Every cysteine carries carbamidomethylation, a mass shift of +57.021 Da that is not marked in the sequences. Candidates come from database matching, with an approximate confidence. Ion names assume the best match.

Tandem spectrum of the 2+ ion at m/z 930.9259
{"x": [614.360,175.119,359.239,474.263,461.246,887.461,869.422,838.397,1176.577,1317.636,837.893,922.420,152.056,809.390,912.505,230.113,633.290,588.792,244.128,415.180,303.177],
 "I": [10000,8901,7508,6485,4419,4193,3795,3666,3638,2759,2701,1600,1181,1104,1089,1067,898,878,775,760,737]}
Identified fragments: 175.12 [y1], 461.25 [y4], 869.42 [y8], 838.40 [y16(2+)+i], 837.89 [y16(2+)], 922.42 [p-17(2+)], 633.29 [y6]
Candidate: ADKGGDGYLDHVGDAQSR
Match confidence: probable
Modified residues: none | Intensity explained: 38% | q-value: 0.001 | Source protein: Glucose-6-phosphate 1-dehydrogenase (zwf-2, Q5LP19) | Location: 287-304 | Order not shown by the fragments: A1-D2, K3-D10, H11-V12, G13-D14, A15-S17

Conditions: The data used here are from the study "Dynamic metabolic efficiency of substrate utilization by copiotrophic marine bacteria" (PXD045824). The study's record names Alteromonas macleodii and Ruegeria pomeroyi DSS-3. Conditions of this sample: strain: DSS-3; material: cells; medium: acetate. The proteins underwent trypsin digestion. Spectra were acquired on Orbitrap Fusion.